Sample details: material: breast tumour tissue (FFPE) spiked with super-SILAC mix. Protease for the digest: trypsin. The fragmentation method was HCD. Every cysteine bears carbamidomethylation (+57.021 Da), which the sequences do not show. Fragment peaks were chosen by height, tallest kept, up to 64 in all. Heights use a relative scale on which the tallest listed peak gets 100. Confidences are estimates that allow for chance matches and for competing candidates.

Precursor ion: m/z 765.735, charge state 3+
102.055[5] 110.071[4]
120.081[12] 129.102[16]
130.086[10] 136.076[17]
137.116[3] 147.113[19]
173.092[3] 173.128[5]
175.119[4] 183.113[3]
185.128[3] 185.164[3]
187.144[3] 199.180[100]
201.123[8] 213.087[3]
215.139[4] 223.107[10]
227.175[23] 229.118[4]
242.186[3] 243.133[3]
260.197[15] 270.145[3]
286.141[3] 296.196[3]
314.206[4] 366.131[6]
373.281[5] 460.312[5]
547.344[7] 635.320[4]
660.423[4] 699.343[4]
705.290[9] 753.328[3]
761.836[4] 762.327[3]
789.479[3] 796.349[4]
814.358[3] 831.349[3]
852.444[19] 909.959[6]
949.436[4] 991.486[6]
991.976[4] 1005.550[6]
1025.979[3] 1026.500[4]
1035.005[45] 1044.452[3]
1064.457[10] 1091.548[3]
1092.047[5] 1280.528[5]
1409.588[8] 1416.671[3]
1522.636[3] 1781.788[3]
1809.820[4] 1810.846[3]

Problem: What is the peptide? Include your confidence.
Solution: LISYDLREGQDSEELSSLIK
Confidence: near certain, 99%

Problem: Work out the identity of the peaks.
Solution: imm(E) (102.055); y1-H2O+ (129.102); y1-NH3+ (130.086); imm(Y) (136.076); y1+ (147.113); internal-IS-CO (173.128); internal-IS-H2O (183.113); y3++ (187.144); a2+ (199.180); internal-IS (201.123); internal-EL-CO (215.139); b2+ (227.175); internal-DL (229.118); y2-H2O+ (242.186); internal-EL (243.133); y2+ (260.197); b3-H2O+ (296.196); b3+ (314.206); internal-SYD (366.131); y3+ (373.281); y4+ (460.312); y5+ (547.344); y6+ (660.423); y7+ (789.479); y15++ (852.444); y16++ (909.959); y17++ (991.486); y9+ (1005.550); y18-NH3++ (1026.500); y18++ (1035.005); y19++ (1091.548); y19++ 13C (1092.047); y13-H2O+ (1416.671)

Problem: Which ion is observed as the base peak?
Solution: The peak at m/z 199.180 comes from a2+, that is, the first 2 residues (LI), charge 1+, minus CO.